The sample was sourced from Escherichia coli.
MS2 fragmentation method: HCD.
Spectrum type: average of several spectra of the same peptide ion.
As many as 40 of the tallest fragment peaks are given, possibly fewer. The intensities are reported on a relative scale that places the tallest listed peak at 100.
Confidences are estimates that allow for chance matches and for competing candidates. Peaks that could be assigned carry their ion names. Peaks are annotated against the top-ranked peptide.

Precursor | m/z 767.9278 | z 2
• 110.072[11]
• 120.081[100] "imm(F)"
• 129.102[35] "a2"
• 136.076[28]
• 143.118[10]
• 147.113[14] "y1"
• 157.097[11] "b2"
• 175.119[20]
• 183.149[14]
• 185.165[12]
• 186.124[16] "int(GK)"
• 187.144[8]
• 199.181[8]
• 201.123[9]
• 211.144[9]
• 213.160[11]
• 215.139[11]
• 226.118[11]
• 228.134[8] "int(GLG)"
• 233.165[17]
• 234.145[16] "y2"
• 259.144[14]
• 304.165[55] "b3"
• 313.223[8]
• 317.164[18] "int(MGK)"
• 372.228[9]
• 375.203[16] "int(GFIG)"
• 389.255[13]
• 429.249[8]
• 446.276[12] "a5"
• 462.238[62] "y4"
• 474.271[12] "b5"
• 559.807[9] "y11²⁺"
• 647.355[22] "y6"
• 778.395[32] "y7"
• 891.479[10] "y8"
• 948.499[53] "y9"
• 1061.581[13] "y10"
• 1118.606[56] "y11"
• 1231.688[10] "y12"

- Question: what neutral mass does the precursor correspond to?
  The expression (m/z − 1.00728) × 2 evaluates to 1533.841 Da.

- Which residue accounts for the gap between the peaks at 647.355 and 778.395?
  The gap comes to 131.040. The residue that fits is methionine (M), residue mass 131.040.

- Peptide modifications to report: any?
  No modification to report.

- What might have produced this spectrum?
  VGFIGLGIMGKPMSK (0.99)

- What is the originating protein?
  2-hydroxy-3-oxopropionate reductase (garR, P0ABQ2), residues 3 to 17.

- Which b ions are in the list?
  b2, b3 and b5.

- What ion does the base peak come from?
  The peak at m/z 120.081 is imm(F): the immonium ion of phenylalanine.

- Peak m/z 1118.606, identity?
  What appears at m/z 1118.606 is y11, namely the last 11 residues (GLGIMGKPMSK), charge 1+.